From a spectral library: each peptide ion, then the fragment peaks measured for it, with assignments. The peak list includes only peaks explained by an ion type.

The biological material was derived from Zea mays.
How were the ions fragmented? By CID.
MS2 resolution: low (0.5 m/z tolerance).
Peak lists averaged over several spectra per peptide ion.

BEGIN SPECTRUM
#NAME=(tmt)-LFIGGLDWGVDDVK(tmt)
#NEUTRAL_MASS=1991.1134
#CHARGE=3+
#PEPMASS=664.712
Mass         Abundance    Ion
--------------------------------------
343.34       2            b1
376.30       57           y1
377.35       3            y1 M+1
475.30       9            y2
490.40       3            b2
491.29       1            b2 M+1
515.33       2            y7-H2O^2+
524.30       5            y7^2+
566.35       6            b8^2+
590.42       5            y3
594.94       23           b9^2+
603.53       5            b3
638.44       3            y9^2+
687.48       4            y4-H2O
705.48       13           y4
706.49       2            y4 M+1
750.59       2            b12-H2O^2+
759.46       14           b12^2+
808.88       100          b13^2+
830.44       9            b6
861.66       4            y6
945.61       12           b7
1131.50      10           b8
1132.54      4            b8 M+1
1188.59      10           b9
1189.65      1            b9 M+1
1517.71      3            b12
END SPECTRUM
Posterior probability: 0.99

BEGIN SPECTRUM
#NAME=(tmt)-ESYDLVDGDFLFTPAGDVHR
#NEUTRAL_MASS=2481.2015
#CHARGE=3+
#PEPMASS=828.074
Mass         Abundance    Ion
--------------------------------------
376.17       9            y7^2+
411.31       8            y3
468.81       9            b6^2+
526.27       4            y4
609.21       4            b3
630.48       3            y11^2+
685.73       15           b10^2+
716.47       3            y13^2+
724.40       16           b4
725.45       7            b4 M+1
742.35       14           b11^2+
751.42       100          y7
752.41       29           y7 M+1
837.33       20           b5
838.52       4            b5 M+1
852.53       41           y8
853.57       12           y8 M+1
936.42       32           b6
981.55       5            y9-H2O
999.50       49           y9
1000.51      20           y9 M+1
1051.46      13           b7
1052.42      6            b7 M+1
1108.57      3            b8
1112.57      13           y10
1113.76      5            y10 M+1
1223.49      34           b9
1224.50      15           b9 M+1
1370.60      14           b10
1371.57      10           b10 M+1
1483.58      13           b11
1484.64      6            b11 M+1
1630.77      2            b12
END SPECTRUM
Posterior probability: 0.99

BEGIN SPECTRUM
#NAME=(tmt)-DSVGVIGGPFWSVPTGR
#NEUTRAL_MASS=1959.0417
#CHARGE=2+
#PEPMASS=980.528
Mass         Abundance    Ion
--------------------------------------
345.28       14           b1
430.27       26           y4
503.48       11           a3
588.27       50           b4
669.63       3            b5-H2O
687.39       78           b5
772.65       5            a6
802.56       10           y7
857.54       20           b7
1046.60      22           y9
1047.59      11           y9 M+1
1103.58      27           y10
1104.63      11           y10 M+1
1160.59      100          y11
1161.70      27           y11 M+1
1273.63      53           y12
1274.68      33           y12 M+1
1344.73      12           b11
1429.74      41           y14
1430.77      29           y14 M+1
1615.84      28           y16
END SPECTRUM
Posterior probability: 0.99